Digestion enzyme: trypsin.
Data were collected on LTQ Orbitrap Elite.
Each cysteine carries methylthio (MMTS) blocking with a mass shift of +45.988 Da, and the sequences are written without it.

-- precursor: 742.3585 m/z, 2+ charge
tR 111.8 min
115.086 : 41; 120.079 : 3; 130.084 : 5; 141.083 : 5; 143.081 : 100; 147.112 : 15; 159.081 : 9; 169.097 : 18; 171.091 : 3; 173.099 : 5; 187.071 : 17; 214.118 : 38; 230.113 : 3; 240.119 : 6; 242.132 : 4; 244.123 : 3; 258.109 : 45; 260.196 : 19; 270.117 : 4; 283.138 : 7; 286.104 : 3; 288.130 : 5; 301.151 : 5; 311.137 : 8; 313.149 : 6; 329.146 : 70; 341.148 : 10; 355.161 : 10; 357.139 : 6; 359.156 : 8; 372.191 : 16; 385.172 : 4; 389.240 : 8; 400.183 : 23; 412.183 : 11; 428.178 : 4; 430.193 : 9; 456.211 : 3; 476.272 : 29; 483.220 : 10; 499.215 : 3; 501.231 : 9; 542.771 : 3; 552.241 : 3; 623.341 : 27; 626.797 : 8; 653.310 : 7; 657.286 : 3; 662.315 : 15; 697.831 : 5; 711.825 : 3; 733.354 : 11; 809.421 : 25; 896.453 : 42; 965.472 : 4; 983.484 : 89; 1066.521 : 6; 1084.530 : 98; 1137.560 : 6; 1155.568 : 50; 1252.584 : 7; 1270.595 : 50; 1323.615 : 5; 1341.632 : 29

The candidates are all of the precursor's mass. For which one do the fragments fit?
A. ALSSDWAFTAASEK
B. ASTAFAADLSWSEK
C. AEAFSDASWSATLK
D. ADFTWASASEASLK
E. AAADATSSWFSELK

Answer: E

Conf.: 99%
Peak annotations: b2 143.081 | y9 1084.530 | y8 983.484 | b4 329.146 | y11 1270.595 | y10 1155.568 | int(AAD) 258.109 | y7 896.453 | a2 115.086 | b3 214.118 | y4 476.272 | y12 1341.632 | y5 623.341 | y6 809.421 | b5 400.183 | y2 260.196 | int(AD) 187.071 | a5 372.191 | y12-H2O^2 662.315 | y1 147.112 | precursor-H2O^2 733.354 | b6-H2O 483.220 | b6 501.231 | int(ADAT) 359.156 | y11-H2O^2 626.797 | b4-H2O 311.137 | y3 389.240 | y11-H2O 1252.584 | y10-H2O 1137.560 | y9-H2O 1066.521 | y13-H2O^2 697.831 | a4 301.151 | y12-H2O 1323.615 | y8-H2O 965.472 | b8-H2O 657.286 | imm. F 120.079 | y9^2 542.771